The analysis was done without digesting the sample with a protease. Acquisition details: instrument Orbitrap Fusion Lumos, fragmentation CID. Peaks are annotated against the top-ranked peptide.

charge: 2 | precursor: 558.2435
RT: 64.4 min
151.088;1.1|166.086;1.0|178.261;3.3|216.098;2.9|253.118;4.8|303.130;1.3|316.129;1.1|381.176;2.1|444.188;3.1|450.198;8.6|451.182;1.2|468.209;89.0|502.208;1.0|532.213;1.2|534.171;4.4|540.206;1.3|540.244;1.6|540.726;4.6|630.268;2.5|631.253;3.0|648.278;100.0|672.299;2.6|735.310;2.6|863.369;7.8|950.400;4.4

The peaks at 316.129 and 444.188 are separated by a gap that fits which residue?
The difference is 128.059, which corresponds to glutamine (Q), residue mass 128.059.

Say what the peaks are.
166.09 -> y1+ | 253.12 -> y2+ | 381.18 -> y3+ | 468.21 -> y4+ | 672.30 -> y6+ | 316.13 -> b2+ | 444.19 -> b3+ | 648.28 -> b5+ | 735.31 -> b6+ | 863.37 -> b7+ | 950.40 -> b8+ | 450.20 -> y4-H2O+ | 451.18 -> y4-NH3+ | 630.27 -> b5-H2O+ | 631.25 -> b5-NH3+ | 216.10 -> internal SQ | 303.13 -> internal SQS

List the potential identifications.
{"WEQGFSQSF": 0.99}

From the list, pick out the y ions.
y1, y2, y3, y4 and y6.

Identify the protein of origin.
Catenin beta-1 (CTNNB1, P35222), residues 66 to 74.

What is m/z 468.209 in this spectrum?
m/z 468.209, ion y4+, the last 4 residues (SQSF), charge 1+.